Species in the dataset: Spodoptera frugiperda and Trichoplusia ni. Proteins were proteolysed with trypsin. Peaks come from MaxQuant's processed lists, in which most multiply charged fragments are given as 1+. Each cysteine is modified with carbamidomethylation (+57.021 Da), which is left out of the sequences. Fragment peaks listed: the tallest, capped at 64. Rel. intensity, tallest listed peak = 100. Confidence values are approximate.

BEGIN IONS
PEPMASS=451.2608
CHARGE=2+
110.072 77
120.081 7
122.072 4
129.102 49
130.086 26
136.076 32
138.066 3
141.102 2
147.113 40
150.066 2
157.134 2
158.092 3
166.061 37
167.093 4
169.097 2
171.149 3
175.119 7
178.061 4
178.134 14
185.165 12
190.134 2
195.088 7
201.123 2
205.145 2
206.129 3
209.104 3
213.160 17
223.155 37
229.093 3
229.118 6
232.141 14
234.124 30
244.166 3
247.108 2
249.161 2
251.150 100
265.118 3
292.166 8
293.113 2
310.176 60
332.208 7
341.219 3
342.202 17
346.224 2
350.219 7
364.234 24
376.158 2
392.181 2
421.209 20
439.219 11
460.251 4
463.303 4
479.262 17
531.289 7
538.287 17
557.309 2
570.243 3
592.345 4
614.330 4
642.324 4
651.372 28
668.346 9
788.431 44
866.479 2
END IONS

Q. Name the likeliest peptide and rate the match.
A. LHLVEYK - secure, 99%

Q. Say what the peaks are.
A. [(251.150, "b2"), (110.072, "imm. H"), (310.176, "y2"), (129.102, "y1-H2O"), (788.431, "y6"), (147.113, "y1"), (223.155, "a2"), (136.076, "imm. Y"), (651.372, "y5"), (130.086, "y1-NH3"), (364.234, "b3"), (421.209, "y3-H2O"), (213.160, "int. LV"), (479.262, "int. HLVE"), (342.202, "int. LVE"), (538.287, "y4"), (185.165, "int. LV-CO"), (439.219, "y3"), (292.166, "y2-H2O"), (350.219, "int. HLV"), (229.118, "int. VE"), (463.303, "b4"), (592.345, "b5"), (265.118, "int. EY-CO"), (201.123, "int. VE-CO"), (392.181, "int. VEY"), (293.113, "int. EY"), (346.224, "b3-H2O")]